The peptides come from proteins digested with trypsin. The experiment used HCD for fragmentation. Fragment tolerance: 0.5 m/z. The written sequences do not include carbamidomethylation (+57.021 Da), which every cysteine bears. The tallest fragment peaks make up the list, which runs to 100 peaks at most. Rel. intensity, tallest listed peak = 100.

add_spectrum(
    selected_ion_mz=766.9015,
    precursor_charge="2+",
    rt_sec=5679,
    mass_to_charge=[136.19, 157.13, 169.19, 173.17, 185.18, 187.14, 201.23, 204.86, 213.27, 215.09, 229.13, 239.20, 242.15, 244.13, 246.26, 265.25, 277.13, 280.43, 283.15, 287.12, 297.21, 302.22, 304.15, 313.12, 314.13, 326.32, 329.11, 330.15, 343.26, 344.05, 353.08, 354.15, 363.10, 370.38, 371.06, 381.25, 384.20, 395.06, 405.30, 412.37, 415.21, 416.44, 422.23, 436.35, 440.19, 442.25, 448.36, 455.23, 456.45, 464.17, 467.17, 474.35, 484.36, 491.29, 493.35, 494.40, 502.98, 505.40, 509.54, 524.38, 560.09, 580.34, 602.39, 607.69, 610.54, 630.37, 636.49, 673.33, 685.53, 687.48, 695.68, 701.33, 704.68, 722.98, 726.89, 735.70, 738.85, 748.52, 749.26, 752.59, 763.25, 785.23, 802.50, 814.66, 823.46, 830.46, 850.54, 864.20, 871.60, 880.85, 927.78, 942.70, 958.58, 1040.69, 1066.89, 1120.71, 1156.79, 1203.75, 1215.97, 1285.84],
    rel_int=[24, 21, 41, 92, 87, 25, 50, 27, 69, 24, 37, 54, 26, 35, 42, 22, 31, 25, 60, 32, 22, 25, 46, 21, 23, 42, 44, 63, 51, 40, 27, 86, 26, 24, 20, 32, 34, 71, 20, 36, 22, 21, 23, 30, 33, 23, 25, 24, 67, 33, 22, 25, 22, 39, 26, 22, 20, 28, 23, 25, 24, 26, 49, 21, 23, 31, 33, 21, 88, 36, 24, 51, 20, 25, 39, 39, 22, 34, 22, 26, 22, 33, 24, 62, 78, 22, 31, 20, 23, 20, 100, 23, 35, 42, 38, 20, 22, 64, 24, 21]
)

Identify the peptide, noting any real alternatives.
#1 SLEYLLENDLPAR (near certain)

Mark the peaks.
immonium Y = 136.19, y1-H2O = 157.13, a2 = 173.17, b2 = 201.23, y2 = 246.26, a3 = 302.22, b3 = 330.15, y3 = 343.26, y4 = 456.45, b4 = 493.35, y10++ = 602.39, y6 = 685.53, y7 = 814.66, b7-H2O = 830.46, y8 = 927.78, y9 = 1040.69, y10 = 1203.75

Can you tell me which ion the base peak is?
m/z 927.78 is y8: the last 8 residues (LENDLPAR), charge 1+.

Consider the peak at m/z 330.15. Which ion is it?
m/z 330.15 is assigned as b3, that is, the first 3 residues (SLE), charge 1+.

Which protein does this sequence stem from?
Ornithine aminotransferase, putative (DR_1415, Q9RUH1), residues 355 to 367.